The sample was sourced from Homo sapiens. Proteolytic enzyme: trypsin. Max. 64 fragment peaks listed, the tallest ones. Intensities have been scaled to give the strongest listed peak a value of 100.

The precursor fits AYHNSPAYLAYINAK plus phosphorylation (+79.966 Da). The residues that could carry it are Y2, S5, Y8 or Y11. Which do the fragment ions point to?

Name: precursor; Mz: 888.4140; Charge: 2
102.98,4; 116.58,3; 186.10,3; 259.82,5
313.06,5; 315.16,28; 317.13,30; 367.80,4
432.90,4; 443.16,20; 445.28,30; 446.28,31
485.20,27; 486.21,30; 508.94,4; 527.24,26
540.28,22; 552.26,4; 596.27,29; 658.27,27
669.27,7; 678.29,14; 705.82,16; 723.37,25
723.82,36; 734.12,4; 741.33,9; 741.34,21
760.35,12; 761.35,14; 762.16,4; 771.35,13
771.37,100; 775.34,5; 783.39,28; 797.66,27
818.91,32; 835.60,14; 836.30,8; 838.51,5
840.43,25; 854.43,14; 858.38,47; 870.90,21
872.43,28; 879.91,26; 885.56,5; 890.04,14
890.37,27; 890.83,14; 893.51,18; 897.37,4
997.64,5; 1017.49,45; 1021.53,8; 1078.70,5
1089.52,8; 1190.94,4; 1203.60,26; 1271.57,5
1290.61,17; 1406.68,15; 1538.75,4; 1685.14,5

The ion evidence from y7 at 872.43 and b9 at 1017.49 matches a modified Y11 and not a modification on Y8. The observation of y7 at 872.43, b9 at 1017.49 and y10 at 1203.60 is consistent with Y11 and inconsistent with S5. Putting the modification on Y11 matches b4 at 486.21, y13^2 at 771.37 and b9 at 1017.49; putting it on Y2 does not. The site turns out to be Y11: AYHNSPAYLAY(ph)INAK.

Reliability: 98%
Matched peaks: 315.16 (y3-NH3) | 445.28 (y4) | 486.21 (b4) | 741.33 (b7) | 771.37 (y13^2) | 872.43 (y7) | 879.91 (parent-NH3^2) | 1017.49 (b9) | 1203.60 (y10) | 1290.61 (y11)